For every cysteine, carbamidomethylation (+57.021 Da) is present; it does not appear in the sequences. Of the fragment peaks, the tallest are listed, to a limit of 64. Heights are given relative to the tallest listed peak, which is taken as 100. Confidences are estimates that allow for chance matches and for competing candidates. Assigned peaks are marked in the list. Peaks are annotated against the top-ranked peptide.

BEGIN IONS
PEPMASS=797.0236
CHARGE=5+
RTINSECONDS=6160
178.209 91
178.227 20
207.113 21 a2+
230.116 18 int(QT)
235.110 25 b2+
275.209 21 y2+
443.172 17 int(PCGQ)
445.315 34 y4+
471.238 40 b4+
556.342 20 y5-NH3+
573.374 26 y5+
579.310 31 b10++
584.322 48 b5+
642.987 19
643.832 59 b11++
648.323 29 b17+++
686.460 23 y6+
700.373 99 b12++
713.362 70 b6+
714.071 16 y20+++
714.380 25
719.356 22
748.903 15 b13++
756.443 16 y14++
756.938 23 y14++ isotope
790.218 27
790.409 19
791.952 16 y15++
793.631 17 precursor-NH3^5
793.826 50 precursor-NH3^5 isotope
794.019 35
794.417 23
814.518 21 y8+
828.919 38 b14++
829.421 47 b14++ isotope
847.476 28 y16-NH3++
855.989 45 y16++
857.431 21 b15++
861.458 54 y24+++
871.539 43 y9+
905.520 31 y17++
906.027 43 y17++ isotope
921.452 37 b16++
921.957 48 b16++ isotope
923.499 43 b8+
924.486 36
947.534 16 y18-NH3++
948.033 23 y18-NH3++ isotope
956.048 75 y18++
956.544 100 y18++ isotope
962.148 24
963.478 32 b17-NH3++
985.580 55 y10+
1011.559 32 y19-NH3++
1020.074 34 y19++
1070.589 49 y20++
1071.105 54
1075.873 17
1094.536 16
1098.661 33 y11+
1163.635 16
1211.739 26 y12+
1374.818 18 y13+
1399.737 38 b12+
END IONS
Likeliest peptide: SFVHLEPLPHELPCGQTQTVQAHYILNGGALQGLKK
Est. probability: 0.99
Could also be: none
Mods: only the fixed ones; Precursor mass error: +2.1 ppm; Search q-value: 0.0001

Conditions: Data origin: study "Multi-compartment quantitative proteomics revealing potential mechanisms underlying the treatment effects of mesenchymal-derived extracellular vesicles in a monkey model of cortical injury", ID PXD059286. Sample from Macaca mulatta. Aged female rhesus monkeys received a cortical injury to the hand area of primary motor cortex and were given intravenous vehicle (PBS) or mesenchymal stromal cell-derived extracellular vesicles; brain tissue, CSF and plasma proteomes were profiled over time. These runs are depleted plasma collected 14 days after injury, before the second infusion, from six monkeys. Conditions of this sample: material: depleted plasma; health: cortical injury of primary motor cortex; time: 14 days after injury (before second infusion). For digestion, trypsin was used. The instrument in this experiment was Orbitrap Fusion Lumos; ions were fragmented by HCD.